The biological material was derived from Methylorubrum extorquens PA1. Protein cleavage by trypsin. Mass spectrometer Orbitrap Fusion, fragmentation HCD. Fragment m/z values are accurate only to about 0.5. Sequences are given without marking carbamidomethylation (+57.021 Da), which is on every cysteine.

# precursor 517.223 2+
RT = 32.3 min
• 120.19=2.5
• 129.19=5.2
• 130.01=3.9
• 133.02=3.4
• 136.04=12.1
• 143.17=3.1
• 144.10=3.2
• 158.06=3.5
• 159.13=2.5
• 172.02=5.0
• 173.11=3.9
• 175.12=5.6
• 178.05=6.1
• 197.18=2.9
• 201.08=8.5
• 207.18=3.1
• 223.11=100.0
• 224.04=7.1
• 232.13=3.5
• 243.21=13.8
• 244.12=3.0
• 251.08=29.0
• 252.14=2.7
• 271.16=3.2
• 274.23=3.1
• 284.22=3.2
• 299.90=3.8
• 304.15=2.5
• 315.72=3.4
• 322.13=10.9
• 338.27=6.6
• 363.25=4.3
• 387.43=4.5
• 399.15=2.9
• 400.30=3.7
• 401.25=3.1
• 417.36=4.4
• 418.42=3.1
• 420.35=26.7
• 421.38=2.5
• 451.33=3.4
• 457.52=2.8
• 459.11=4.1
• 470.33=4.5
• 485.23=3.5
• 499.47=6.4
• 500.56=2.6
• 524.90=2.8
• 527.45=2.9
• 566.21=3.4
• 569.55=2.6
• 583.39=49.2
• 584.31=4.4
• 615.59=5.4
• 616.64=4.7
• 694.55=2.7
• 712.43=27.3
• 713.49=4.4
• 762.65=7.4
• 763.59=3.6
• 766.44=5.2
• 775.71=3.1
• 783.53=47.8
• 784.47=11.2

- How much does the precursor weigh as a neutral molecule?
  Take the m/z, subtract 1.00728, multiply what remains by 2, and you get 1032.431 Da.

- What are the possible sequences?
  SYAEYGMGR [0.99]

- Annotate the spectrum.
  175.12 y1+
232.13 y2+
363.25 y3+
420.35 y4+
583.39 y5+
712.43 y6+
783.53 y7+
251.08 b2+
322.13 b3+
451.33 b4+
766.44 y7-NH3+
304.15 b3-H2O+
223.11 a2+
136.04 imm. Y
421.38 y4+ 13C
584.31 y5+ 13C
713.49 y6+ 13C

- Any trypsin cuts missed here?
  None.

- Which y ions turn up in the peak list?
  y1, y2, y3, y4, y5, y6 and y7.

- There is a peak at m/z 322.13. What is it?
  The ion observed at m/z 322.13 is b3+. It represents the first 3 residues (SYA), charge 1+.

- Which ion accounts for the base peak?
  The signal at m/z 223.11 corresponds to a2+, namely the first 2 residues (SY), charge 1+, minus CO.